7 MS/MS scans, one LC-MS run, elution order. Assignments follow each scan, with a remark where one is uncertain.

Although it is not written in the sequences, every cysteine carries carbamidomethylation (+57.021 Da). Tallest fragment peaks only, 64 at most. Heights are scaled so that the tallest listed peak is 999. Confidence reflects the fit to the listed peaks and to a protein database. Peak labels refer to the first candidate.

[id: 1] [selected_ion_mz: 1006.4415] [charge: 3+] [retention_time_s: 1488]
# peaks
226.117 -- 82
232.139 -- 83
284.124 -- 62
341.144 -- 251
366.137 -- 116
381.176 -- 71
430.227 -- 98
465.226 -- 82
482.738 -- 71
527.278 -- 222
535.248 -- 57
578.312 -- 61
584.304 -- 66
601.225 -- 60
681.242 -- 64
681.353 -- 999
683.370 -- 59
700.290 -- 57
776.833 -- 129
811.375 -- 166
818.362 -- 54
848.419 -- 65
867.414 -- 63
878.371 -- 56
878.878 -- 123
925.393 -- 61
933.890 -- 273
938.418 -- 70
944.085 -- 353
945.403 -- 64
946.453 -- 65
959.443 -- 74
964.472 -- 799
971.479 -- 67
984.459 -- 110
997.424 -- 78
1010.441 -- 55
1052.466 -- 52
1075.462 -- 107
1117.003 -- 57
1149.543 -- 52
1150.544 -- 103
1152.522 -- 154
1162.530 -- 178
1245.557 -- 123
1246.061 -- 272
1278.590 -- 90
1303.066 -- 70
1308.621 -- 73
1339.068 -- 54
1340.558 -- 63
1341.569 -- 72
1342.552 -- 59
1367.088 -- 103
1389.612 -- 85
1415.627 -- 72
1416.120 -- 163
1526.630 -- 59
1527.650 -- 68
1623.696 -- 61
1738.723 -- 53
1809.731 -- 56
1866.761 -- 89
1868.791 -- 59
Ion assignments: {"QP internal": 226.117, "b3": 284.124, "b4": 341.144, "PGEP internal": 381.176, "y4": 430.227, "y10^2": 482.738, "y5": 527.278, "PGEPGP internal": 535.248, "y6": 584.304, "y7": 681.353, "y9": 867.414, "b21-H2O^2": 925.393, "y31^3": 944.085, "y10-H2O": 946.453, "y10": 964.472, "b11": 997.424, "y22^2": 1010.441, "b24^2": 1075.462, "y24^2": 1117.003, "y12": 1149.543, "y12 M+1": 1150.544, "y25^2": 1152.522, "y27^2": 1245.557, "y27^2 M+1": 1246.061, "y13": 1278.590, "y28^2": 1303.066, "b30^2": 1342.552, "y30^2": 1367.088, "y31^2": 1415.627, "y31^2 M+1": 1416.120, "b19": 1623.696, "b20": 1738.723}
Peptide: GEPGADGEAGRPGSSGPSGDEGQPGEPGPPGEK at M+1
Conf.: 99%

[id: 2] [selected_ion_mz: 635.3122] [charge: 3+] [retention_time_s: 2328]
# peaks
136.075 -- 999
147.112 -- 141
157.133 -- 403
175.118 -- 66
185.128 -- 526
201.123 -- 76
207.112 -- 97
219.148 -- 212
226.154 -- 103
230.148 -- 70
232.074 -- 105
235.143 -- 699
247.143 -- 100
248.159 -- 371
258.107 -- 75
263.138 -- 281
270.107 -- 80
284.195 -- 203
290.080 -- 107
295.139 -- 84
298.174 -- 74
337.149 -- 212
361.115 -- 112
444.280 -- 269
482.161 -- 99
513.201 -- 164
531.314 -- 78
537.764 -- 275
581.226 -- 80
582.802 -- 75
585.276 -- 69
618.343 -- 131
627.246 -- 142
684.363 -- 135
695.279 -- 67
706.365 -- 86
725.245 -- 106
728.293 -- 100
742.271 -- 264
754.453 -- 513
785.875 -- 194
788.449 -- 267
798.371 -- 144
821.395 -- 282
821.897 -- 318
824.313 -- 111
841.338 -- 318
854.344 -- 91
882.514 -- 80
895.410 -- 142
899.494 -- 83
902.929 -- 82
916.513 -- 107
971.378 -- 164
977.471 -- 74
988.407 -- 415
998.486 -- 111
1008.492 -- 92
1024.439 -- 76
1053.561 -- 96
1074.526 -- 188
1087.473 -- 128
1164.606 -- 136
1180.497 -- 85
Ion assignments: {"imm. Y": 136.075, "y1": 147.112, "LS internal": 201.123, "y2-H2O": 230.148, "AC internal": 232.074, "a2": 235.143, "y2": 248.159, "b2": 263.138, "CE internal": 290.080, "PVT internal": 298.174, "ACE internal": 361.115, "y4": 444.280, "y5": 531.314, "y11-H2O^2": 582.802, "y6": 618.343, "y14^2": 785.875, "y8": 788.449, "y15^2": 821.395, "y15^2 M+1": 821.897, "y16^2": 902.929, "y9": 916.513, "b8": 988.407, "y10": 1053.561}
Peptide: VYACEVT[Formyl]HQGLSSPVTK
Conf.: 85%
Close rivals: something unlisted [15%]

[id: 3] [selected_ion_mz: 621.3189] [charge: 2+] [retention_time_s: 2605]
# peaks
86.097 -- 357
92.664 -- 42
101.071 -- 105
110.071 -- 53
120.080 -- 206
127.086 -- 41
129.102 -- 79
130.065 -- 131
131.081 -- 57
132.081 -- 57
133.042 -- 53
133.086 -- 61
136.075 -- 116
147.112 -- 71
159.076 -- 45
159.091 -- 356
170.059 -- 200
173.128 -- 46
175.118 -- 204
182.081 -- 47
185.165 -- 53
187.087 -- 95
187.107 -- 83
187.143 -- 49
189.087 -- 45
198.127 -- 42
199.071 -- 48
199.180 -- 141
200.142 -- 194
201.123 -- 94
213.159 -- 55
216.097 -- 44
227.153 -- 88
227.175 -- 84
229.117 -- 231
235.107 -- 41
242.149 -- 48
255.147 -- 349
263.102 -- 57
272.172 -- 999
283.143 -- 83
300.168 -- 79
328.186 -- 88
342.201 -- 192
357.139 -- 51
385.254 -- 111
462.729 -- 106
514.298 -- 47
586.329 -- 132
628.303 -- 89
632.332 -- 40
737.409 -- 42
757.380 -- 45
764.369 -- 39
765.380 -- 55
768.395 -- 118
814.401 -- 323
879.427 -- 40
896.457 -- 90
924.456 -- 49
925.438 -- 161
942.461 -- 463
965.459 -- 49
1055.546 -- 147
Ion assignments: {"imm. L/I": 86.097, "imm. Q": 101.071, "imm. W": 159.091, "y1": 175.118, "LQ internal": 242.149, "y2-NH3": 255.147, "y2": 272.172, "b2": 300.168, "y3": 385.254, "y8-H2O^2": 462.729, "y4": 514.298, "y6": 757.380, "y7": 814.401, "y8-H2O": 924.456, "y8-NH3": 925.438, "y8": 942.461, "y9": 1055.546}
Peptide: WLQGS[Formyl]QELPR
Conf.: 85%
Close rivals: something unlisted [15%]

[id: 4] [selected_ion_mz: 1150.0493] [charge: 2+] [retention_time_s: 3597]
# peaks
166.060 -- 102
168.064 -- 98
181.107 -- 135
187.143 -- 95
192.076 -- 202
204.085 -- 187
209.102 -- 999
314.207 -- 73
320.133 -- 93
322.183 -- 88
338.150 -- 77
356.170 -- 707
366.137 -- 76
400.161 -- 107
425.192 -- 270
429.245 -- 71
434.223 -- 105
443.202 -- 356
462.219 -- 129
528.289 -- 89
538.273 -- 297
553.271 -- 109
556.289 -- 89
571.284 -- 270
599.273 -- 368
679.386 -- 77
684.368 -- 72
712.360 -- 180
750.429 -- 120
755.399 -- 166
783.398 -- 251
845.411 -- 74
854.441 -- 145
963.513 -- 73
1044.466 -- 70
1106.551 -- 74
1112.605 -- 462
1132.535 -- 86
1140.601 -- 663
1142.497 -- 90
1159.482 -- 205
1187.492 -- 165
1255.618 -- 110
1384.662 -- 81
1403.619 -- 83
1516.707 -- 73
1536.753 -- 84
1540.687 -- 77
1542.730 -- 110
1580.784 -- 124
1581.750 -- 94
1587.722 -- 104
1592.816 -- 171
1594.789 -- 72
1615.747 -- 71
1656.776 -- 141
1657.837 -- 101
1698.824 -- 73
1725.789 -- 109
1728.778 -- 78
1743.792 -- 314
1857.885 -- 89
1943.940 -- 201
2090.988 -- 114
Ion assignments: {"a2": 181.107, "b2": 209.102, "AIH internal": 322.183, "b3": 356.170, "b4-H2O": 425.192, "PFIA internal": 429.245, "b4": 443.202, "y4": 462.219, "a5": 528.289, "b5-H2O": 538.273, "b5": 556.289, "y5": 599.273, "PFIAIH internal": 679.386, "y6": 712.360, "y7": 783.398, "b10": 1044.466, "y10": 1140.601, "b11": 1159.482, "y11": 1255.618, "y12": 1384.662, "b13": 1403.619, "b14": 1516.707, "y14": 1542.730, "b15": 1587.722, "y15": 1656.776, "y16-H2O": 1725.789, "y16": 1743.792, "y18": 1943.940, "y19": 2090.988}
Peptide: AHFSISNSAEDPFIAIHAES[Formyl]K
Conf.: 80%
Close rivals: something unlisted [20%]

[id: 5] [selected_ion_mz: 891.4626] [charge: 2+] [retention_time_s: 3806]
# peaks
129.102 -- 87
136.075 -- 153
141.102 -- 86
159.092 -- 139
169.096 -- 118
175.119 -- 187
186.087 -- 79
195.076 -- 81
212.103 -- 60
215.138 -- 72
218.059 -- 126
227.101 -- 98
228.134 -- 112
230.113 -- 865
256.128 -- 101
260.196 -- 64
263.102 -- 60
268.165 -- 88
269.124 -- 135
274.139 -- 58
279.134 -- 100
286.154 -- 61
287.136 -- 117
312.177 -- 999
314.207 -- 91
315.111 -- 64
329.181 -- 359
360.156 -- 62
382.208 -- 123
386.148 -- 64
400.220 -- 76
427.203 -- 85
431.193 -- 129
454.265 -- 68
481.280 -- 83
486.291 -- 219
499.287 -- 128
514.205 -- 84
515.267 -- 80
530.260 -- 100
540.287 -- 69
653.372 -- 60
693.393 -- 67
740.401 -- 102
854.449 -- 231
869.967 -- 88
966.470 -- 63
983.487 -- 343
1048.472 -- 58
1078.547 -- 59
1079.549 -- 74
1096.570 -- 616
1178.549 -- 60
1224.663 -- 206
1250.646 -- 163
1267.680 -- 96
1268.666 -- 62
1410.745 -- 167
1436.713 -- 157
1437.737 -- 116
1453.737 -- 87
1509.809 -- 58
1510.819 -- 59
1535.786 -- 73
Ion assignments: {"imm. W": 159.092, "y1": 175.119, "b2-H2O": 212.103, "QV internal": 228.134, "b2": 230.113, "VW internal": 286.154, "y2": 312.177, "SLL internal": 314.207, "b3": 329.181, "y3": 427.203, "y4": 540.287, "y5": 653.372, "y6": 740.401, "y7": 854.449, "y8-NH3": 966.470, "y8": 983.487, "y9-NH3": 1079.549, "y9": 1096.570, "y10-NH3": 1250.646, "y10": 1267.680, "y11-NH3": 1436.713, "y11": 1453.737, "y12-NH3": 1535.786}
Peptide: TQVWK[Carbamyl]LENSLLDHR
Conf.: 90%

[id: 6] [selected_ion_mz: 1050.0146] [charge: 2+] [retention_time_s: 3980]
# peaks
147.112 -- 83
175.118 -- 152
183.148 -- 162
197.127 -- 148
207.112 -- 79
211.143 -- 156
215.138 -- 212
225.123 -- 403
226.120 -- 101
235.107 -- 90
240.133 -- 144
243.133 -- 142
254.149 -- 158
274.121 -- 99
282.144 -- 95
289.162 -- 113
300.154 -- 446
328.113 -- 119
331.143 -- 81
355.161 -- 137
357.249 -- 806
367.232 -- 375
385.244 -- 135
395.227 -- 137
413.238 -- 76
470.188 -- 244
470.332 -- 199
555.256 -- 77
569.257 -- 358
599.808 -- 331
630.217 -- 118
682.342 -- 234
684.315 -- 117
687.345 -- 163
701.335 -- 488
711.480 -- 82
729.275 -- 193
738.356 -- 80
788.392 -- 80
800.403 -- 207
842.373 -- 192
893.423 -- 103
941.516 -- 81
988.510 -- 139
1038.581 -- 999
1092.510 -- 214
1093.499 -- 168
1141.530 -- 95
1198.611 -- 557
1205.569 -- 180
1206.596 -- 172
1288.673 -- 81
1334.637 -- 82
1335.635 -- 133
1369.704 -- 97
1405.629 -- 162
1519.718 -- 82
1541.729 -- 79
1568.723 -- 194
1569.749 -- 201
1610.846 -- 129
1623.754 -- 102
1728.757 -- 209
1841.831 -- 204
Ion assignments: {"y1": 175.118, "b2-NH3": 240.133, "y2": 289.162, "y5-NH3": 684.315, "y5": 701.335, "y6": 800.403, "b7": 893.423, "y8": 1092.510, "y10": 1334.637, "y10 M+1": 1335.635, "y12": 1568.723, "y13": 1728.757, "y14": 1841.831}
Peptide: KQLCSFEIYEVPWENR at M+1
Conf.: 90%

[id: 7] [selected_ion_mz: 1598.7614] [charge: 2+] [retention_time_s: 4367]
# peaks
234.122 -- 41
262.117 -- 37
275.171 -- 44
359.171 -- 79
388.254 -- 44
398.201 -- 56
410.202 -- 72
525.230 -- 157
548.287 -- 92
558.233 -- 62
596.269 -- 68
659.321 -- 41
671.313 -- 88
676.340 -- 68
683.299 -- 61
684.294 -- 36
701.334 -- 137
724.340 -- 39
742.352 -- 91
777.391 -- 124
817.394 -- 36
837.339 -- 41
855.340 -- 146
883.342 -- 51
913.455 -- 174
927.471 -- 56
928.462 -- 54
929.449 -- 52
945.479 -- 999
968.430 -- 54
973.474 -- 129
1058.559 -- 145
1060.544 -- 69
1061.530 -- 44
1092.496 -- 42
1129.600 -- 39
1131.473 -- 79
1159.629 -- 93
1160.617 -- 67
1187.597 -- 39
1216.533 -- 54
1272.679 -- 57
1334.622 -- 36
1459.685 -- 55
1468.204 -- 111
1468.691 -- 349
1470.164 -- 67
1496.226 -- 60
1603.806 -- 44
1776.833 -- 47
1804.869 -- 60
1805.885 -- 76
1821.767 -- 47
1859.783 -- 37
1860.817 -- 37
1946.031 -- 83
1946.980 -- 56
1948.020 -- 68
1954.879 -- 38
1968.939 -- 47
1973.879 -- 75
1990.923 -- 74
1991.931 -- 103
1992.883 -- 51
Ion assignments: {"a2": 234.122, "b2": 262.117, "y3": 275.171, "b3": 359.171, "y4": 388.254, "PATQ internal": 398.201, "PPSQ internal": 410.202, "PPSQD internal": 525.230, "y5": 548.287, "PATQC internal": 558.233, "PPSQDA internal": 596.269, "y6-NH3": 659.321, "b6": 671.313, "y6": 676.340, "y7": 777.391, "y9-H2O": 927.471, "y9-NH3": 928.462, "y9": 945.479, "y10": 1058.559, "y11": 1159.629, "y12": 1272.679, "y28-NH3^2": 1459.685, "y28^2": 1468.204}
Peptide: NFPPSQDASGDLYTTSS[Formyl]QLTLPATQCLAGK
Conf.: 10%
Close rivals: NFPPSQDASGDLYTTS[Formyl]SQLTLPATQCLAGK [10%]; NFPPSQDAS[Formyl]GDLYTTSSQLTLPATQCLAGK [10%]; NFPPSQDASGDLYTT[Formyl]SSQLTLPATQCLAGK [5%]; something unlisted [65%]

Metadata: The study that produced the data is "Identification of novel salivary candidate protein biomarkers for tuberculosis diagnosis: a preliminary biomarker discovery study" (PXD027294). In terms of species, the sample is from Homo sapiens. Saliva from people presenting with symptoms suggestive of tuberculosis was profiled by label-free shotgun proteomics to find candidate diagnostic protein biomarkers. Eleven confirmed TB cases were age-matched with eleven patients with other respiratory diseases, and pooled TB and non-TB samples were also run. Sample details: material: saliva. The sample was digested using trypsin. The instrument in this experiment was Q Exactive; ions were fragmented by HCD.